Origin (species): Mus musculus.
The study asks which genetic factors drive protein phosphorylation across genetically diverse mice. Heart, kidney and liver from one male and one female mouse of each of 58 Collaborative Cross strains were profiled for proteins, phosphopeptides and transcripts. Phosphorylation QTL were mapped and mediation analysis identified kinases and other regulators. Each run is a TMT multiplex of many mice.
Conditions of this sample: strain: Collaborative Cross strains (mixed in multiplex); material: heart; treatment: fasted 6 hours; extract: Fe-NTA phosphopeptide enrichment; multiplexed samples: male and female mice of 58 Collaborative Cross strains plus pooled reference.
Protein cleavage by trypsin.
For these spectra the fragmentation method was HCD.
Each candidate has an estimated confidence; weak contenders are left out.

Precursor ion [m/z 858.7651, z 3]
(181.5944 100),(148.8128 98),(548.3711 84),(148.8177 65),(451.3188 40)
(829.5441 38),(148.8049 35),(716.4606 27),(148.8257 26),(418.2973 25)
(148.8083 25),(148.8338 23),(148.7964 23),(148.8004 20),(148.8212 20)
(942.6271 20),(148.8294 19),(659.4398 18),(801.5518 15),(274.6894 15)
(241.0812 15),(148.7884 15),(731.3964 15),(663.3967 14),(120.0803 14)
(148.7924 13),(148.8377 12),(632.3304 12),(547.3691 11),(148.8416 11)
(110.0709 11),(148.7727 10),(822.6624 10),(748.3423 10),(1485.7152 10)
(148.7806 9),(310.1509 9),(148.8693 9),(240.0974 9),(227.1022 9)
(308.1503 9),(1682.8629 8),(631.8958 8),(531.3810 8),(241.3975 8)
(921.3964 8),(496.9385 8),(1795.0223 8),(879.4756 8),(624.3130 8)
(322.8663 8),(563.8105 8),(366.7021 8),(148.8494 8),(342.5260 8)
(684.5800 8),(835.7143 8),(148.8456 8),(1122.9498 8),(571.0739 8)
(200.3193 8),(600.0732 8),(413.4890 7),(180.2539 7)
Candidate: [TMTpro]-LLQGLLGS[Phospho]DDEEQEDPK[TMTpro] - confident
Formula: C95[13C]14H179N22[15N]4O42P
Theoretical neutral mass: 2573.2759 Da
Mass error: -0.9 ppm
Share of listed intensity explained: 27%
Neutral mass: 2573.273 Da
Annotated peaks: 274.6894: y2++, 418.2973: b1, 451.3188: y1, 531.3810: b2, 548.3711: y2, 659.4398: b3, 663.3967: y3, 716.4606: b4, 801.5518: a5, 829.5441: b5, 921.3964: y13-NH3++, 942.6271: b6